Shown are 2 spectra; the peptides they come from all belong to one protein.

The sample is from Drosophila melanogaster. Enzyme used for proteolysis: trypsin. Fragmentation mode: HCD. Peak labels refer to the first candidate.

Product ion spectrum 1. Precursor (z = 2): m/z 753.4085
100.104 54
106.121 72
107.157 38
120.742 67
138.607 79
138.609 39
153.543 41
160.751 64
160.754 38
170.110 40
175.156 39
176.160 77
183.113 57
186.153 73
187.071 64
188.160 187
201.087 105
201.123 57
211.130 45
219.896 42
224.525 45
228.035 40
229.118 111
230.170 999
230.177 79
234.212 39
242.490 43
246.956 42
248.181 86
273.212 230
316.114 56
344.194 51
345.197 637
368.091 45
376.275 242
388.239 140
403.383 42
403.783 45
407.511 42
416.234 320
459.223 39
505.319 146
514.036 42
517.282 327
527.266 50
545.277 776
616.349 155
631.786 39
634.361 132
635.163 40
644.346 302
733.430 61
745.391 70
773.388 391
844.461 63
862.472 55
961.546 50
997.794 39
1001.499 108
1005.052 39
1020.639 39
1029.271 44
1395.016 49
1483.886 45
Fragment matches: 376.275 is y1 | 505.319 is y2 | 634.361 is y3 | 733.430 is y4 | 862.472 is y5 | 961.546 is y6 | 345.197 is b1 | 416.234 is b2 | 545.277 is b3 | 644.346 is b4 | 773.388 is b5 | 1001.499 is b7 | 616.349 is y3-H2O | 844.461 is y5-H2O | 527.266 is b3-H2O | 388.239 is a2 | 517.282 is a3 | 745.391 is a5 | 201.087 is internal AE | 201.123 is internal EV-CO | 229.118 is internal EV | 230.170 is whole tag
Matches:
  (tmt)-DAEVEVEEK(tmt)	very strong, 99%

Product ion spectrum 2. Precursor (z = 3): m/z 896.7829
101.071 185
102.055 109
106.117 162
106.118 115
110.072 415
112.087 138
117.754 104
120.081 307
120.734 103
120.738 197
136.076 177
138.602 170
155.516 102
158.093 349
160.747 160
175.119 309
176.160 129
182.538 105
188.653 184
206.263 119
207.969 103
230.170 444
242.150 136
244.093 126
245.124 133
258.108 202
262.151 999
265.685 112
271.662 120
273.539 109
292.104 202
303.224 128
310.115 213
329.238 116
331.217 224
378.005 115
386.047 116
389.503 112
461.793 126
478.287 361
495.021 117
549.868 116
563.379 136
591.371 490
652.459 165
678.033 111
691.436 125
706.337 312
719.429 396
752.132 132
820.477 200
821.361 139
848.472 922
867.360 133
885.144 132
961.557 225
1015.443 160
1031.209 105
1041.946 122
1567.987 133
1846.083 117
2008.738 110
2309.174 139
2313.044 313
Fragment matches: 175.119 is y1 | 262.151 is y2 | 706.337 is y6 | 821.361 is y7 | 1015.443 is y9 | 331.217 is b1 | 478.287 is b2 | 591.371 is b3 | 719.429 is b4 | 848.472 is b5 | 961.557 is b6 | 158.093 is y1-NH3 | 245.124 is y2-NH3 | 303.224 is a1 | 563.379 is a3 | 691.436 is a4 | 820.477 is a5 | 242.150 is internal LQ | 244.093 is internal EN | 258.108 is internal QE | 310.115 is internal DGH | 101.071 is imm(Q) | 102.055 is imm(E) | 110.072 is imm(H) | 112.087 is imm(R-NH3) | 120.081 is imm(F) | 230.170 is whole tag
Matches:
  (tmt)-TFLQEIIQENIDGHDSIEDSR	very strong, 99%

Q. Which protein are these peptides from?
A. LD29573p (Rexo5, Q9VRX7).

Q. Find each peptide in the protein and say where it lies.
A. DAEVEVEEK (45-53), TFLQEIIQENIDGHDSIEDSR (480-500).

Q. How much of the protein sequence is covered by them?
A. Coverage by residue: 30 of 681 (4%).